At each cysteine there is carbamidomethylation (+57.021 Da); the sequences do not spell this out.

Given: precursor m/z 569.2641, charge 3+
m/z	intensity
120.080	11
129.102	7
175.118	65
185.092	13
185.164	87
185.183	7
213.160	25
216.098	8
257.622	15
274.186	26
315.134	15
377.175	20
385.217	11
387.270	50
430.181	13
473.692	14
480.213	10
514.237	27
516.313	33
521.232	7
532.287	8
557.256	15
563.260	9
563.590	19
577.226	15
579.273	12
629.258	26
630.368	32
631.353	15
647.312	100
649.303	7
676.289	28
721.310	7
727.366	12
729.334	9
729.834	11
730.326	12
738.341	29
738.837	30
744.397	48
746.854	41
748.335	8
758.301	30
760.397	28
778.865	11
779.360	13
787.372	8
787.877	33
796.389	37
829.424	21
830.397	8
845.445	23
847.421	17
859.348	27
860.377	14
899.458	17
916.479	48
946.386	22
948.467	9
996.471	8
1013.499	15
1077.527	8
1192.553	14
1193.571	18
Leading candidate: RVEFDLSTEDHSDR 0.99
PTMs: none | Elemental formula: C70H108N22O28 | Precursor error: +0.1 ppm | Cleavages seen: 10 of 13 | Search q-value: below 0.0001 | Source protein: Eukaryotic translation initiation factor 3 subunit L (eif-3.L, Q95QW0) | Residues the ladder does not order: R1-E3, S12-D13
Annotated peaks:
120.080	11	b2-NH3++
129.102	7	?
175.118	65	y1
185.092	13	?
185.164	87	?
185.183	7	?
213.160	25	?
216.098	8	?
257.622	15	y4++
274.186	26	?
315.134	15	y5++
377.175	20	y3
385.217	11	b3
387.270	50	?
430.181	13	y7++
473.692	14	y8++
480.213	10	?
514.237	27	y4
516.313	33	?
521.232	7	y9-H2O++
532.287	8	b4
557.256	15	?
563.260	9	parent-H2O+++
563.590	19	parent-NH3+++
577.226	15	?
579.273	12	?
629.258	26	y5
630.368	32	?
631.353	15	?
647.312	100	b5
649.303	7	?
676.289	28	?
721.310	7	?
727.366	12	?
729.334	9	?
729.834	11	?
730.326	12	?
738.341	29	?
738.837	30	?
744.397	48	?
746.854	41	?
748.335	8	?
758.301	30	y6
760.397	28	b6
778.865	11	?
779.360	13	?
787.372	8	?
787.877	33	?
796.389	37	?
829.424	21	b7-H2O
830.397	8	b7-NH3
845.445	23	?
847.421	17	b7
859.348	27	y7
860.377	14	?
899.458	17	?
916.479	48	?
946.386	22	y8
948.467	9	b8
996.471	8	?
1013.499	15	?
1077.527	8	b9
1192.553	14	b10
1193.571	18	?

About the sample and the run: Sample organism: Caenorhabditis elegans. Recorded for this sample: material: embryos; treatment: heat stress (26 °C); extract: GFP-Trap immunoprecipitation. Proteins were digested with trypsin. The instrument was Orbitrap Exploris 480, and the fragmentation method was HCD.